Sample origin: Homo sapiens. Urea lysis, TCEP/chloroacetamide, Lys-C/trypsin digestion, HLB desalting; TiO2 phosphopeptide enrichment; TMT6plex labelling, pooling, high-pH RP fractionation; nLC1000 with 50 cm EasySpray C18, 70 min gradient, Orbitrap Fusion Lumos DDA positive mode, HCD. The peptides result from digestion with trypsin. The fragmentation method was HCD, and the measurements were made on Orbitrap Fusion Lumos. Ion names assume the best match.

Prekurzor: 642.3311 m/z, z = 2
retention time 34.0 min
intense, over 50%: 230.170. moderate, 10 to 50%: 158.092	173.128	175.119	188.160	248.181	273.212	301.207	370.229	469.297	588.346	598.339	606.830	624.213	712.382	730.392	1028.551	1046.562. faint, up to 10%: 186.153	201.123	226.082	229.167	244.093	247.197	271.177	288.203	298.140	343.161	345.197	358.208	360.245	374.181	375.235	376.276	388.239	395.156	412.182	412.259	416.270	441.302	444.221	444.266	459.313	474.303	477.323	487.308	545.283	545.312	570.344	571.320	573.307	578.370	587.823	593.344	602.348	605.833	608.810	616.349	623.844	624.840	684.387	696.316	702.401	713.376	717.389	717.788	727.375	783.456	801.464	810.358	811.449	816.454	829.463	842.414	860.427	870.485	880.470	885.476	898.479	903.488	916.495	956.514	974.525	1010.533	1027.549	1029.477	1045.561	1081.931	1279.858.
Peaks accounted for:
- y1-NH3, 158.092
- y1, 175.119
- intact tag, 230.170
- y2-NH3, 271.177
- a1, 273.212
- y2, 288.203
- b1, 301.207
- int. VEN, 343.161
- y3-NH3, 358.208
- b2-H3PO4, 370.229
- y3, 375.235
- b3-H3PO4, 469.297
- y4, 474.303
- y5-NH3, 571.320
- y5, 588.346
- precursor-H3PO4²⁺, 593.344
- b4-H3PO4, 598.339
- b4, 696.316
- b5-H3PO4, 712.382
- y6, 717.389
- b5, 810.358
- b6-H3PO4, 811.449
- y7, 816.454
- y8-H3PO4, 885.476
- b7-H3PO4, 898.479
Interpretation: (+229.16)-AS(+79.97)VENVSLR
Confidence in the match: 0.99
Chemical formula: C48[13C]4H92N14[15N]O20P
Calculated mass: 1282.6485 Da
Precursor mass error: -0.7 ppm
Explained intensity: 50%
Cleavages seen: 8 of 8
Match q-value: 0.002
Measured neutral mass: 1282.648 Da
Peptide ends: one end was not made by the enzyme